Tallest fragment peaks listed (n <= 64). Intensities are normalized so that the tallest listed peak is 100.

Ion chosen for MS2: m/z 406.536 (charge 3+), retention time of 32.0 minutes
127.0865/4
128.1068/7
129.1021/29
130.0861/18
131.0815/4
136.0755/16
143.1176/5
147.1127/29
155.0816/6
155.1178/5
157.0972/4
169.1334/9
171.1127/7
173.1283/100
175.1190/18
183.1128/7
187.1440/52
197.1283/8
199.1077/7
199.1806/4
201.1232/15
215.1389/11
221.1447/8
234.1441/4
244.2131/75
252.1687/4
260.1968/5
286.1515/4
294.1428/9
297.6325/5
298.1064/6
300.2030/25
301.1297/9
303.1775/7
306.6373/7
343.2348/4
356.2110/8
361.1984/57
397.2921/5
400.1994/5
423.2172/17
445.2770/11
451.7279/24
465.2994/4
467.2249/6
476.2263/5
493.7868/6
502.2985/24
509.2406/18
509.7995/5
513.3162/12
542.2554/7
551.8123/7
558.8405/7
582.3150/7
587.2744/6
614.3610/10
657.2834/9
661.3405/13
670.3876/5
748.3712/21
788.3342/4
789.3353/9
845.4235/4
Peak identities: 175.1190 is y1+; 361.1984 is y2+; 476.2263 is y3+; 661.3405 is y5+; 748.3712 is y6+; 845.4235 is y7+; 423.2172 is y7++; 451.7279 is y8++; 509.2406 is y9++; 201.1232 is b2+; 183.1128 is b2-H2O+; 173.1283 is a2+
Best hit: TVDGPSGKDWR, 99%
PTMs: none
Chemical formula: C52H80N16O18
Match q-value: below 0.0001
Precursor neutral mass: 1216.586 Da
Stretches of unproven order: T1-V2, G7-K8

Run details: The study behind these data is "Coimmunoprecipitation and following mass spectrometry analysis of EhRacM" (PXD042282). Species sampled: Entamoeba histolytica HM-1:IMSS. enzyme=trypsin. Instrument for these spectra: Orbitrap Fusion Lumos.